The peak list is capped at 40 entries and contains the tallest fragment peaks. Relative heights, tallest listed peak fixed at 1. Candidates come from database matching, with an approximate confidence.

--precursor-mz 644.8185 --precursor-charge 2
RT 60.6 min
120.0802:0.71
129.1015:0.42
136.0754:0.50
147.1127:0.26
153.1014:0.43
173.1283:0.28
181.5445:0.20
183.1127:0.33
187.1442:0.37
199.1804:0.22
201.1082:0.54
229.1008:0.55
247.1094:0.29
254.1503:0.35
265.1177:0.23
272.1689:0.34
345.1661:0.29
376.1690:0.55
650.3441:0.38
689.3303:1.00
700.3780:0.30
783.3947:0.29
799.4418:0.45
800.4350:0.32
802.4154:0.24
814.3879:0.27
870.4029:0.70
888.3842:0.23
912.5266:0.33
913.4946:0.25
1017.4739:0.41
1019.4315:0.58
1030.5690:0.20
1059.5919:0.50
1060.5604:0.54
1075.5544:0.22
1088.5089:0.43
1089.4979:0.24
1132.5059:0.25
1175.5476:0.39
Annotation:
mz,ion
147.1127,y1
870.4029,y8
1017.4739,y9
1088.5089,y10
1175.5476,y11
129.1015,y1-H2O
183.1127,b2-H2O
254.1503,b3-H2O
173.1283,a2
120.0802,F immonium
136.0754,Y immonium
Ranking:
* ISAFGYLECSAK: highly likely
Modified residues: none | Theoretical neutral mass: 1287.6169 Da | Precursor error: +4.3 ppm | Intensity explained: 31% | Bonds covered: 5 of 11 | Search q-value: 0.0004 | From protein: Rho-related GTP-binding protein RhoC (RHOC, P08134) | Position in protein: 151-162 | Taxon: Homo sapiens | Observed mass: 1287.622 Da

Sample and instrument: Biological source: Homo sapiens. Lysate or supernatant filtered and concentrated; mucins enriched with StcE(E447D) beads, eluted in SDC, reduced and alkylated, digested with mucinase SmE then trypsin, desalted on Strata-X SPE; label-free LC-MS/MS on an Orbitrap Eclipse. The proteins had been digested by trypsin. The spectra come from Orbitrap Eclipse, and fragmentation was by HCD.